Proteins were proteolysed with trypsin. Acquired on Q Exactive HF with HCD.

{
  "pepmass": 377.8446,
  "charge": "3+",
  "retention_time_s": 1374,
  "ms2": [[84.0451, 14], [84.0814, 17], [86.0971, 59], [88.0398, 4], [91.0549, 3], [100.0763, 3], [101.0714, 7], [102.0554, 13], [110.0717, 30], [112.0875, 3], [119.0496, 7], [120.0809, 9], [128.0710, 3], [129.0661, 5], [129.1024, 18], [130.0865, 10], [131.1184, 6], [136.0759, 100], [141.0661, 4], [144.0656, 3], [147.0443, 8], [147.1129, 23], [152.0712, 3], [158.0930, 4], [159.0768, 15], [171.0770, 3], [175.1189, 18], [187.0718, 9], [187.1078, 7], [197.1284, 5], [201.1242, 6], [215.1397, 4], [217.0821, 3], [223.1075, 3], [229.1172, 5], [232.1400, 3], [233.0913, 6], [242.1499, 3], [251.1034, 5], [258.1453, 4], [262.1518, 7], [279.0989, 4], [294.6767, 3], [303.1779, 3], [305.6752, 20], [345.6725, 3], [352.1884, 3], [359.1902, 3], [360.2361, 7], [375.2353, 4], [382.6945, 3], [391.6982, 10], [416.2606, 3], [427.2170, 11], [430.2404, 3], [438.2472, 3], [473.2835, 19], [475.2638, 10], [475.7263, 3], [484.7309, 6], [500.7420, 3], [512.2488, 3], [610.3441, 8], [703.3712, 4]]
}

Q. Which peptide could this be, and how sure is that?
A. YDAGDHGLQR (99%)

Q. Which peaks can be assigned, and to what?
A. imm. Q-NH3 = 84.05, imm. L/I = 86.10, imm. D = 88.04, imm. Q = 101.07, imm. H = 110.07, imm. R-NH3 = 112.09, internal AG = 129.07, imm. Y = 136.08, y1-NH3 = 158.09, internal DA-CO = 159.08, y1 = 175.12, internal DA = 187.07, internal LQ = 242.15, a2 = 251.10, b2 = 279.10, y2 = 303.18, y5 2+ = 305.68, y7-H2O 2+ = 382.69, y7 2+ = 391.70, y3 = 416.26, y8 2+ = 427.22, y4 = 473.28, y9-H2O 2+ = 475.73, y9 2+ = 484.73, y5 = 610.34

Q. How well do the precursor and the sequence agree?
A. Theory gives m/z 377.8441; the error is then +1.3 ppm.

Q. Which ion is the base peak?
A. The peak at m/z 136.0759 comes from imm. Y, that is, the immonium ion of tyrosine.